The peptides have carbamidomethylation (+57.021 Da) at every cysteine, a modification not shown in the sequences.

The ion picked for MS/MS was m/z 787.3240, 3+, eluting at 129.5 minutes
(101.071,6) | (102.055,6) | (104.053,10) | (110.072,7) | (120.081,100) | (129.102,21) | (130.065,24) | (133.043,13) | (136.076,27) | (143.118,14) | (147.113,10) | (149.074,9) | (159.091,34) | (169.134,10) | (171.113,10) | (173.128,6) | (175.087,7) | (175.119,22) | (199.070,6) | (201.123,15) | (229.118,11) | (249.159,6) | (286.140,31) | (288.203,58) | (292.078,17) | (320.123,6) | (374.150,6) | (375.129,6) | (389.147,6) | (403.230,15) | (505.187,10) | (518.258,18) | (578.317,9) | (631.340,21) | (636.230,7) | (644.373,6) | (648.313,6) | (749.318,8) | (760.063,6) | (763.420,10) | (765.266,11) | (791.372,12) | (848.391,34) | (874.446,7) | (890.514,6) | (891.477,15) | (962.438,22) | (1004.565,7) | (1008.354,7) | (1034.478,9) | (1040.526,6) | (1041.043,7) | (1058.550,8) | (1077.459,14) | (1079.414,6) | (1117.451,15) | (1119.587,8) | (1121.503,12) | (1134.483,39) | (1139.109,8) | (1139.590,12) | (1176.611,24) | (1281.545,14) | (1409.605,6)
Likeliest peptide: MCVNMEWGAFGDNGCLDDLR
Confidence in the match: near certain
Theoretical neutral mass: 2358.9490 Da
Share of listed intensity explained: 59%
Bond coverage: 16 of 19
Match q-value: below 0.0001
Protein: Hexokinase-2 (Hk2, O08528)
Species: Mus musculus
Identified fragments:
imm. E 102.055
imm. M 104.053
imm. F 120.081
imm. C(cam) 133.043
imm. W 159.091
y1 175.119
int(LD-CO) 201.123
int(LD) 229.118
y2 288.203
b2 292.078
int(FGD) 320.123
int(CVN) 374.150
int(CLD) 389.147
y3 403.230
b4 505.187
y4 518.258
y5 631.340
b5 636.230
b6 765.266
y6 791.372
y7 848.391
y8 962.438
y9 1077.459
b9 1079.414
y10-NH3 1117.451
y10 1134.483
y11 1281.545
y13 1409.605

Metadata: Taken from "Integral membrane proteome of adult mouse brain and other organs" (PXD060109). Source species: Mus musculus. Recorded for this sample: genotype: wild type; material: heart; extract: integral membrane fraction (carbonate-extracted); time: adult. The peptides result from digestion with trypsin.